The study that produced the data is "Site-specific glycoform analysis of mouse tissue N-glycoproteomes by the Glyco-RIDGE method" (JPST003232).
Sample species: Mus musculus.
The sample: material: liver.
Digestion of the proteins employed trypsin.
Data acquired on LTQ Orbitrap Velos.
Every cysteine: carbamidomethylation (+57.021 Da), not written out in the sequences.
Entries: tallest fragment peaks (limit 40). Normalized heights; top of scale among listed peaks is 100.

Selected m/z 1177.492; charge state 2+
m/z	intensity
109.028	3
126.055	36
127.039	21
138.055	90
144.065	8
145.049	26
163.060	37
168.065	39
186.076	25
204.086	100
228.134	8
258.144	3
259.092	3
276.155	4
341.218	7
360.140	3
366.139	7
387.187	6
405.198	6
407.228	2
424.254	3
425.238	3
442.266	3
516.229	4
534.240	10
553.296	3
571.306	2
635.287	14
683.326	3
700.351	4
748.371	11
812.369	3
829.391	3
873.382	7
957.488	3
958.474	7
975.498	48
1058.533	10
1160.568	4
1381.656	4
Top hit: LN(+1378.48)LTEEEK 90%
Modified residues: an N-glycan of composition HexNAc2Hex6 on N2; Calculated mass: 2352.9677 Da; Share of listed intensity explained: 73%; Source protein: Carboxylic ester hydrolase (Ces2g, E9PV38); Precursor neutral mass: 2352.969 Da
Annotated peaks:
mz,ion
138.055,HexNAc fragment oxonium
144.065,HexNAc fragment oxonium
168.065,HexNAc-2H2O oxonium
186.076,HexNAc-H2O oxonium
204.086,HexNAc oxonium
228.134,b2
258.144,y2-H2O
259.092,int EE
276.155,y2
341.218,b3
360.140,int TEE
366.139,HexHexNAc oxonium
387.187,y3-H2O
405.198,y3
424.254,b4-H2O
425.238,b4-NH3
442.266,b4
516.229,y4-H2O
534.240,y4
553.296,b5-H2O
571.306,b5
635.287,y5
683.326,b6-NH3
700.351,b6
748.371,y6
812.369,b7-NH3
829.391,b7
975.498,Y0
1381.656,Y2